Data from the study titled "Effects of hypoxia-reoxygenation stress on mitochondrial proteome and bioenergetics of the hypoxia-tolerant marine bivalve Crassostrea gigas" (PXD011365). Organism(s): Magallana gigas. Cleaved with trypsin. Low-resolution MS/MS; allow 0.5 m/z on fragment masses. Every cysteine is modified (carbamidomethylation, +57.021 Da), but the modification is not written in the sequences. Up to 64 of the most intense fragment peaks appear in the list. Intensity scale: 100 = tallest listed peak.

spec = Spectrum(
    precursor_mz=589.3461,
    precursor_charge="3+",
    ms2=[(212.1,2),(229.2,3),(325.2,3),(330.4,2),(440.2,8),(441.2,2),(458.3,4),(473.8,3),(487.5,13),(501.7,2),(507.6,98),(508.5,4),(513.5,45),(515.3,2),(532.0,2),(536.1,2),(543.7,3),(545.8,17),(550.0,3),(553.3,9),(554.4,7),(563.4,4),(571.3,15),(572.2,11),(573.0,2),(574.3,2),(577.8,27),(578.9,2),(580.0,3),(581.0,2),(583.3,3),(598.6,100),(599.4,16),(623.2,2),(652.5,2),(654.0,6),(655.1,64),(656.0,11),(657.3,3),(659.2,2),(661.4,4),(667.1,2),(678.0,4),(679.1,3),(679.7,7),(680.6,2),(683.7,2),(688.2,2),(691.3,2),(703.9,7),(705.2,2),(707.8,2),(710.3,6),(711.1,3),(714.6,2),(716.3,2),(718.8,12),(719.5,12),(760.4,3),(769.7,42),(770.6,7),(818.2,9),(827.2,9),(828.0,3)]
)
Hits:
  IDTQLPPLMEIVLKR (prob. 0.99)
Mods: none; Chemical formula: C80H140N20O22S; Explained intensity: 49%; Bond coverage: 6 of 14; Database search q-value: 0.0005; Observed mass: 1765.016 Da
Explained peaks: 550.0 = y9++; 598.6 = y10++; 655.1 = y11++; 718.8 = y12++; 769.7 = y13++; 513.5 = y13+++; 827.2 = y14++; 229.2 = b2; 458.3 = b4; 571.3 = b5; 818.2 = y14-H2O++; 553.3 = b5-H2O; 440.2 = b4-H2O or b8++